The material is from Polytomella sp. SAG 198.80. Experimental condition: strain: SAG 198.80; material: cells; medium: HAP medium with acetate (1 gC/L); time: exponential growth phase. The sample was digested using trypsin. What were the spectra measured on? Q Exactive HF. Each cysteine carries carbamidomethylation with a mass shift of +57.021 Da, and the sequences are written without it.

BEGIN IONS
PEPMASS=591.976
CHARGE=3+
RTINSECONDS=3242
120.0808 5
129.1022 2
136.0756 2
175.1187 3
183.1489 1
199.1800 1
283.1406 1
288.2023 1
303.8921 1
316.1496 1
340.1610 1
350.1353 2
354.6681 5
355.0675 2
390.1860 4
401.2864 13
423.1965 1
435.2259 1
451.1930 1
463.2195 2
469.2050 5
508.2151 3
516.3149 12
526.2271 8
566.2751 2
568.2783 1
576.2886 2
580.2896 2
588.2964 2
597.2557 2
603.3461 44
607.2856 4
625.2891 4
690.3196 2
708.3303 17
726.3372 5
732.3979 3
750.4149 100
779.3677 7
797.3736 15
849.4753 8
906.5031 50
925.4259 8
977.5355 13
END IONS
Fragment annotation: 120.0808 = Imm-F, 175.1187 = y1+, 283.1406 = b4+, 288.2023 = y2+, 316.1496 = internal DVT, 340.1610 = b5+, 350.1353 = internal FSD, 401.2864 = y3+, 463.2195 = internal FSDL, 469.2050 = internal PGAGAD, 508.2151 = b7-H2O+, 516.3149 = y4+, 526.2271 = b7+, 603.3461 = y5+, 607.2856 = b8-H2O+, 625.2891 = b8+, 708.3303 = b9-H2O+, 726.3372 = b9+, 732.3979 = y6-H2O+, 750.4149 = y6+, 779.3677 = b10-H2O+, 797.3736 = b10+, 849.4753 = y7+, 906.5031 = y8+, 925.4259 = b12+, 977.5355 = y9+
Candidate sequences: {"GPGAGADVTAAGVFSDLLR": "very high"}
Share of listed intensity explained: 90%
Bonds covered: 14 of 18
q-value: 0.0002
From protein: ACT domain-containing protein (PPAR00522_LOCUS12570, A0A7S0V0Y4)
Neutral mass: 1772.906 Da
Order not fixed by the main ion series: G1-A4, A6-D7